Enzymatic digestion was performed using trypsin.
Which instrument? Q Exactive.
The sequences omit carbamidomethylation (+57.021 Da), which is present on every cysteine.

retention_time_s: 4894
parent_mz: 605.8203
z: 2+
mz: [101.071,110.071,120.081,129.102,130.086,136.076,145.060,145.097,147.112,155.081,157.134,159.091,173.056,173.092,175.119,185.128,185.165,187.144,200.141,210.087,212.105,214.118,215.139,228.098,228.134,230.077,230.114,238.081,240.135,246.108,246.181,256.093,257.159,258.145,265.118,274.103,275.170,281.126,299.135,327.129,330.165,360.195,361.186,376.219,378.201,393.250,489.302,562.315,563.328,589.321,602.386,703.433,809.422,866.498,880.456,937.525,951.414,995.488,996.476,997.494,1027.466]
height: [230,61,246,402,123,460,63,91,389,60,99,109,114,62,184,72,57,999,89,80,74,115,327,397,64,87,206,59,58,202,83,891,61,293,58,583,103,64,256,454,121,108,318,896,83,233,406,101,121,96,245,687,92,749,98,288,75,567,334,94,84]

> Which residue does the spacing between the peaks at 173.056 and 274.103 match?
The interval measures 101.047 and matches threonine (T), residue mass 101.048.

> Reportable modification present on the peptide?
None.

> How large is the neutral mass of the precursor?
1209.626 Da. Working: subtract the proton mass 1.00728 from the m/z, then multiply by 2.

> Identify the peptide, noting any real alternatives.
DGTAYTLITQK
Reliability: near certain, 99%

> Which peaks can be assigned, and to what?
{"immonium Q": 101.07, "y1-18": 129.10, "y1-17": 130.09, "immonium Y": 136.08, "a2": 145.06, "internal TA-28": 145.10, "y1": 147.11, "internal TA-18": 155.08, "b2": 173.06, "internal TA": 173.09, "internal TL-28": 187.14, "internal TQ-18": 212.11, "internal TL": 215.14, "internal TQ": 230.11, "a3": 246.11, "b3-18": 256.09, "y2-18": 257.16, "y2-17": 258.15, "internal YT": 265.12, "b3": 274.10, "y2": 275.17, "b4-18": 327.13, "y3": 376.22, "internal YTL": 378.20, "y4": 489.30, "y5": 602.39, "y6": 703.43, "y7": 866.50, "y8": 937.53}